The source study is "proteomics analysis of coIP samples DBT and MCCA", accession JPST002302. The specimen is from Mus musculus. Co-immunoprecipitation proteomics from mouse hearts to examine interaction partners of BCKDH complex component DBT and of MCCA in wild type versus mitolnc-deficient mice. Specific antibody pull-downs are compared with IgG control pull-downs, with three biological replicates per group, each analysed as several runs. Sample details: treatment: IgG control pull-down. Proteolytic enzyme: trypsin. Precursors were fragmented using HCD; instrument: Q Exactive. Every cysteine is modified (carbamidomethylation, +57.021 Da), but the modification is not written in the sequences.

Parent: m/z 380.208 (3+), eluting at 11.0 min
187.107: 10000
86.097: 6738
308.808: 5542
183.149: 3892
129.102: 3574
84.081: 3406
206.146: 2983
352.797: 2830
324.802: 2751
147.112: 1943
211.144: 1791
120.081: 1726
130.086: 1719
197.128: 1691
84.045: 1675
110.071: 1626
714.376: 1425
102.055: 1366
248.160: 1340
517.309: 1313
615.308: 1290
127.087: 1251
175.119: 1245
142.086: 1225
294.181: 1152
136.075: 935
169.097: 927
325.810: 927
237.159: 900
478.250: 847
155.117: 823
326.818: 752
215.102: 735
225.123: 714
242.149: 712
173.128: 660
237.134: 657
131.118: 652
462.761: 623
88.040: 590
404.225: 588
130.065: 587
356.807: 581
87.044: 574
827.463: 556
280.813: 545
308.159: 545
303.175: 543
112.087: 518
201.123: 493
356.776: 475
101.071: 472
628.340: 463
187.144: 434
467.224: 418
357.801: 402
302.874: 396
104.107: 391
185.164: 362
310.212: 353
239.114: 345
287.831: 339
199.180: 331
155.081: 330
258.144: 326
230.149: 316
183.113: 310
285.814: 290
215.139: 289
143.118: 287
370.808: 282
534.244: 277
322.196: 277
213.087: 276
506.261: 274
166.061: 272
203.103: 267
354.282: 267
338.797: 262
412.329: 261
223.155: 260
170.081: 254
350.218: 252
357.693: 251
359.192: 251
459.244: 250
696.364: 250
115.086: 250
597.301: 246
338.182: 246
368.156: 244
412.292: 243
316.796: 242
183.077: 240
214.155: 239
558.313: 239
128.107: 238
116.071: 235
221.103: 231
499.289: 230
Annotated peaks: 147.112 is y(1)+ | 248.160 is y(2)+ | 478.250 is y(4)+ | 615.308 is y(5)+ | 308.159 is y(5)++ | 714.376 is y(6)+ | 357.693 is y(6)++ | 827.463 is y(7)+ | 462.761 is y(8)++ | 215.102 is b(2)+ | 129.102 is y(1)-H2O+ | 130.086 is y(1)-NH3+ | 230.149 is y(2)-H2O+ | 116.071 is y(2)-NH3++ | 359.192 is y(3)-H2O+ | 597.301 is y(5)-H2O+ | 696.364 is y(6)-H2O+ | 88.040 is a(1)+ | 187.107 is a(2)+ | 310.212 is int VPI | 338.182 is int VHT | 350.218 is int IVH | 368.156 is int HTE | 467.224 is int VHTE | 84.045 is immonium E-H2O | 84.081 is immonium K-NH3 | 86.097 is immonium L/I | 102.055 is immonium E | 110.071 is immonium H
Leading candidate: DVPIVHTETK
Probability correct: 99%
Alternatives: -
Calculated monoisotopic mass: 1137.6030 Da
Cleavages seen: 7 of 9
From protein: Protein 4.1 (Epb41, P48193)
Order not fixed by the main ion series: D1-V2, T7-E8